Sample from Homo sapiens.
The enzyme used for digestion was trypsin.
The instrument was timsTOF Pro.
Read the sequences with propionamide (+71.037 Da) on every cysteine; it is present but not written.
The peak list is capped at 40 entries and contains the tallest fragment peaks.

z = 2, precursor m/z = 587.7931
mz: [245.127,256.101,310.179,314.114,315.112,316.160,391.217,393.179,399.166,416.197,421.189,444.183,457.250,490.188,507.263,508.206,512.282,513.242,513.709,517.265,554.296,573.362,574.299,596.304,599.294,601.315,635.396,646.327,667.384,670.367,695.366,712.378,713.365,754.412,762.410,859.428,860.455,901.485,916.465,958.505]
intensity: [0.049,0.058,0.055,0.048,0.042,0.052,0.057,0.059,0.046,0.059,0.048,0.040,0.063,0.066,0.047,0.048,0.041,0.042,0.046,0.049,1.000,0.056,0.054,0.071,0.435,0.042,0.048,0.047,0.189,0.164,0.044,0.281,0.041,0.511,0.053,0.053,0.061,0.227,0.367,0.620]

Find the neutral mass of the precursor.
The calculation (m/z − 1.00728) × 2 returns 1173.572 Da.

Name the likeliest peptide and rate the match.
DTGFSLPFYK
P(correct): 0.99

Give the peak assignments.
310.18 is y2, 393.18 is int(TGFS), 457.25 is y3, 490.19 is b5-H2O, 508.21 is b5, 554.30 is y4, 667.38 is y5, 754.41 is y6, 901.49 is y7, 958.51 is y8

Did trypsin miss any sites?
There are none.

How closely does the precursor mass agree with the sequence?
The error is +0.9 ppm, given a calculated m/z of 587.7926.